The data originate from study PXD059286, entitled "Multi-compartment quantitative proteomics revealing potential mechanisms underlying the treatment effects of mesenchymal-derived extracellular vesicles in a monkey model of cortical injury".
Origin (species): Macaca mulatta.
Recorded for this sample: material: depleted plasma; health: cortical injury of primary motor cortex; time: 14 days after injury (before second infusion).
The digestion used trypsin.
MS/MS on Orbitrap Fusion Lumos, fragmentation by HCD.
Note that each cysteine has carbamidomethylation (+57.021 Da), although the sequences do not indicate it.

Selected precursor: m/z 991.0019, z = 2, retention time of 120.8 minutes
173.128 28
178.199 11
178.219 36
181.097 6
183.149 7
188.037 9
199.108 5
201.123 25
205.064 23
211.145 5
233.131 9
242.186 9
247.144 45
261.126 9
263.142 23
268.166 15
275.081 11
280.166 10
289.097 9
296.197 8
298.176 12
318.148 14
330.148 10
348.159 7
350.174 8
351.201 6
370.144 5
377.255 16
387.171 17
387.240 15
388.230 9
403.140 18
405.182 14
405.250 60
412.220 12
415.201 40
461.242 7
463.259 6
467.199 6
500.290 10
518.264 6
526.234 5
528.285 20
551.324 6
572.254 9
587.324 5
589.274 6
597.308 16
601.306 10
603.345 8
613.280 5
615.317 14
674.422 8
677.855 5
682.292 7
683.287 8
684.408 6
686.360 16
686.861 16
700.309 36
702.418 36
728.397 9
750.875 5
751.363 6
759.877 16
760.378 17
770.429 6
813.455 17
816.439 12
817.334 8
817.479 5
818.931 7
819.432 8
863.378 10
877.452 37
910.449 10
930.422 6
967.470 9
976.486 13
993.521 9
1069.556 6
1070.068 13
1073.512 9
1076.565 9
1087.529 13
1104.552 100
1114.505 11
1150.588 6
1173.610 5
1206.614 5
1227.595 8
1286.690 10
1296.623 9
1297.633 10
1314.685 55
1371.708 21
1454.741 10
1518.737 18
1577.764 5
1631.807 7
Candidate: KIYPTVNCQPLGM[+15.9949]ISLM
Estimated probability: 99%
Modified residues: oxidation on M13 | Formula: C87H145N21O25S3 | Theoretical neutral mass: 1979.9883 Da | Precursor error: +0.5 ppm | Bond coverage: 12 of 16 | From protein: Cystatin kininogen-type domain-containing protein (KNG1, G7MK69) | Organism: Macaca mulatta | Observed mass: 1979.989 Da
Fragment assignments: 1104.552 -> b9, 405.250 -> b3, 1314.685 -> b11, 415.201 -> int(PLGM[+15.9949]), 877.452 -> y8, 702.418 -> b6, 700.309 -> int(PTVNCQ), 263.142 -> y2, 1371.708 -> b12, 528.285 -> int(PLGM[+15.9949]I), 403.140 -> int(NCQ), 1518.737 -> b13, 813.455 -> y8-CH4SO, 760.378 -> b13++ isotope, 759.877 -> b13++, 686.861 -> b12++ isotope, 377.255 -> a3, 686.360 -> b12++, 268.166 -> int(PLG), 387.240 -> b3-H2O, 615.317 -> int(PLGM[+15.9949]IS), 405.182 -> int(GM[+15.9949]IS), 318.148 -> int(LGM[+15.9949]), 1087.529 -> b9-NH3, 976.486 -> b8, 298.176 -> int(PTV), 412.220 -> int(PTVN), 280.166 -> int(PTV-H2O), 601.306 -> b10++, 1454.741 -> b13-CH4SO, 330.148 -> int(M[+15.9949]IS-H2O), 1286.690 -> a11, 242.186 -> b2, 572.254 -> int(PTVNC), 603.345 -> b5, 674.422 -> a6, 350.174 -> y3, 348.159 -> int(M[+15.9949]IS), 461.242 -> int(YPTV), 684.408 -> b6-H2O, 463.259 -> y4, 751.363 -> b13-NH3++, 750.875 -> b13-H2O++